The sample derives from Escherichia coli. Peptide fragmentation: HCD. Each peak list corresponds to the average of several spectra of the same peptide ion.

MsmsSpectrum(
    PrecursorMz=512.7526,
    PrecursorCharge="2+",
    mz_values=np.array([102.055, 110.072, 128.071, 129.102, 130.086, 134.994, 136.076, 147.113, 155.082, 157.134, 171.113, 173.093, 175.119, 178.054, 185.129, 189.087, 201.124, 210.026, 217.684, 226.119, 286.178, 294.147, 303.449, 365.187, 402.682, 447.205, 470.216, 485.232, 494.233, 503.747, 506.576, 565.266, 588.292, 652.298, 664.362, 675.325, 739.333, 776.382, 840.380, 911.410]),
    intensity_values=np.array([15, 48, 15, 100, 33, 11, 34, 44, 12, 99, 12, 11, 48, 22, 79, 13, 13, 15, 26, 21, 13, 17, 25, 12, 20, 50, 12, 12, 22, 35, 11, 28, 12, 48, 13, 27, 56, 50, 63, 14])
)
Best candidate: LATSSAEAM(ox)K [0.99]
Modifications: oxidation on M9; Calculated monoisotopic mass: 1023.4907 Da; Protein: Uncharacterized protein YqeB (yqeB, Q46808); Location: 329-338; Organism: Escherichia coli; Order not shown by the fragments: none
Labelled peaks:
m/z 147.113: y1
m/z 294.147: y2
m/z 365.187: y3
m/z 494.233: y4
m/z 565.266: y5
m/z 652.298: y6
m/z 739.333: y7
m/z 840.380: y8
m/z 911.410: y9
m/z 185.129: b2
m/z 286.178: b3
m/z 129.102: y1-18
m/z 130.086: y1-17
m/z 588.292: y6-64
m/z 675.325: y7-64
m/z 776.382: y8-64
m/z 447.205: y9-18^2
m/z 157.134: a2
m/z 503.747: precursor-18^2
m/z 155.082: internal AT-18
m/z 173.093: internal AT
m/z 189.087: internal TS
m/z 102.055: E immonium